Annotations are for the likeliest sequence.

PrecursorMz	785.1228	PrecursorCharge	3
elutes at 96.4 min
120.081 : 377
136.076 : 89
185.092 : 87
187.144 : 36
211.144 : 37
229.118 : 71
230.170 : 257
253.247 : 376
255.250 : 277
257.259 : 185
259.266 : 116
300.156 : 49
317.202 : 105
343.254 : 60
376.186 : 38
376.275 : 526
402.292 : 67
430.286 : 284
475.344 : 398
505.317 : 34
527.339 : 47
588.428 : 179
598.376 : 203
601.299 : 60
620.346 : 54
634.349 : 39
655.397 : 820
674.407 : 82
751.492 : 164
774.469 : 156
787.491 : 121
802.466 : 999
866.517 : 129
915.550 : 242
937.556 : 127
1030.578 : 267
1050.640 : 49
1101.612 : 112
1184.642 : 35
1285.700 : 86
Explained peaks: 376.275 [y1], 475.344 [y2], 588.428 [y3], 751.492 [y4], 866.517 [y5], 937.556 [y6], 1050.640 [y7], 317.202 [b1], 430.286 [b2], 527.339 [b3], 598.376 [b4], 655.397 [b5], 802.466 [b6], 915.550 [b7], 1030.578 [b8], 1101.612 [b9], 1184.642 [b10-H2O], 1285.700 [b11-H2O], 402.292 [a2], 774.469 [a6], 211.144 [int LP], 229.118 [int LD], 300.156 [int LDA], 376.186 [int FLD], 601.299 [int PAGFLD], 120.081 [Imm-F], 136.076 [Imm-Y], 230.170 [tag ion]
Proposed sequence: (+229.16)-SLPAGFLDATTLADYLVK(+229.16), probability 0.99
Modified residues: a TMT 6/10/11-plex tag on the N-terminus and a TMT 6/10/11-plex tag on K18; Calculated monoisotopic mass: 2352.3346 Da; Mass error: +5.1 ppm; Matched intensity: 80%; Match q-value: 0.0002; From protein: argininosuccinate lyase (KIW84_051596, A0A9D5AG87); Residues: 433-450; Observed mass: 2352.347 Da

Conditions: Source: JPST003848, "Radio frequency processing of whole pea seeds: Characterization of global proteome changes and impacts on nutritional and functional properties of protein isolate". The sample derives from Lathyrus oleraceus subsp. oleraceus. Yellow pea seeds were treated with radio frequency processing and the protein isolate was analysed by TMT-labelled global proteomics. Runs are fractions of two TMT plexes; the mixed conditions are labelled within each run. Sample conditions: material: seed protein isolate. Proteolysis: trypsin. The mass spectrometer was Q Exactive.